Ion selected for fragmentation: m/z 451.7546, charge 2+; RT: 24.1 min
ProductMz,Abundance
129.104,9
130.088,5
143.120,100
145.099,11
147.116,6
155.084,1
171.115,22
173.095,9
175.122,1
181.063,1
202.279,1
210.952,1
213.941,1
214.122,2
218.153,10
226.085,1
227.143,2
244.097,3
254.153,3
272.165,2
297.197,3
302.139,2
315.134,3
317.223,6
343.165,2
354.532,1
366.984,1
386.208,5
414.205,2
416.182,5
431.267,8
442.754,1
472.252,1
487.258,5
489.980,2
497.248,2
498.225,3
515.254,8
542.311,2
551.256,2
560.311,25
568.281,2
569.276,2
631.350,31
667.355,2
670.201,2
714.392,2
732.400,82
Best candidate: GITAENVAK
Assignment confidence: 99%
Modifications: none | Chemical formula: C38H67N11O14 | Calculated monoisotopic mass: 901.4869 Da | Explained intensity: 89% | Source protein: Acetyl-CoA acetyltransferase, cytosolic (ACAT2, Q9BWD1) | Residues: 161-169 | Taxon: Homo sapiens | Precursor neutral mass: 901.495 Da
Marked peaks:
y1-H2O 129.104
y1-NH3 130.088
a2 143.120
internal TA-CO 145.099
y1 147.116
internal TA-H2O 155.084
b2 171.115
internal TA 173.095
internal NV 214.122
y2 218.153
internal EN-H2O 226.085
internal EN 244.097
b3-H2O 254.153
b3 272.165
internal TAE 302.139
internal AEN 315.134
y3 317.223
internal ENV 343.165
internal AENV 414.205
internal TAEN 416.182
y4 431.267
prec-H2O 2+ 442.754
b5 472.252
y5 560.311
b6-H2O 568.281
y6 631.350
b7-H2O 667.355
y7-H2O 714.392
y7 732.400

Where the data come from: The specimen is from Homo sapiens. Fragmentation method: HCD.